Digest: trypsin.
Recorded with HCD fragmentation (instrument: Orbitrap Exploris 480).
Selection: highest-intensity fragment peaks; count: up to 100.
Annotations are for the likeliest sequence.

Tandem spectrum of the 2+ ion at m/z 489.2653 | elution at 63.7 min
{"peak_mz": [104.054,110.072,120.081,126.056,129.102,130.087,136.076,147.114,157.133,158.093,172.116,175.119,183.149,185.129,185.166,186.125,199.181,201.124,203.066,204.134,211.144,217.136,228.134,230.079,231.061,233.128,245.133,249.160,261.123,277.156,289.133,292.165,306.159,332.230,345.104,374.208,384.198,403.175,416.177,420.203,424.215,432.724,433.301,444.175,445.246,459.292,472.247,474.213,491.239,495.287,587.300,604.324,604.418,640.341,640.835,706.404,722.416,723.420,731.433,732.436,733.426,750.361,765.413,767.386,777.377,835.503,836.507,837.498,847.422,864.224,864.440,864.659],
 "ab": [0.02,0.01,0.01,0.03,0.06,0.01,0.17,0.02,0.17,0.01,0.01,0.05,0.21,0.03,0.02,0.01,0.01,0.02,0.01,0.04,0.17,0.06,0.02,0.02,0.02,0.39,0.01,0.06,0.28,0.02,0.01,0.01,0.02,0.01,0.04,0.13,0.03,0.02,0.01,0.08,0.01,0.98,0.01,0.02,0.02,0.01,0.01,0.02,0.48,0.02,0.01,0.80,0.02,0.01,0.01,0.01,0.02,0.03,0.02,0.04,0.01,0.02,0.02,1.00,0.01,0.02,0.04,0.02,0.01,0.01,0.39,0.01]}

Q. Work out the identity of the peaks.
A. 175.119 (y(1)+); 306.159 (y(2)+); 420.203 (y(3)+); 491.239 (y(4)+); 604.324 (y(5)+); 767.386 (y(6)+); 384.198 (y(6)++); 864.440 (y(7)+); 432.724 (y(7)++); 211.144 (b(2)+); 374.208 (b(3)+); 158.093 (y(1)-NH3+); 289.133 (y(2)-NH3+); 403.175 (y(3)-NH3+); 474.213 (y(4)-NH3+); 587.300 (y(5)-NH3+); 750.361 (y(6)-NH3+); 183.149 (a(2)+); 157.133 (int. LA-CO); 185.129 (int. LA); 233.128 (int. PY-CO); 249.160 (int. YL-CO); 261.123 (int. PY); 277.156 (int. YL); 445.246 (int. PYLA); 104.054 (imm. M); 136.076 (imm. Y)

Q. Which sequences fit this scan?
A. LPYLANMR
Confidence: very strong, 99%

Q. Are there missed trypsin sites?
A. No, none.

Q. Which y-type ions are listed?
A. y1, y2, y3, y4, y5, y6 and y7.

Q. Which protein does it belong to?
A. Cell surface protein (BILFYP9_03248, A0A6N2WDJ3, Bacteroides intestinalis), residues 358 to 365 (not unique: other genes encoding it, 4).

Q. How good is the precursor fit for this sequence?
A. Error in ppm: -0.4 (calculated m/z 489.2655).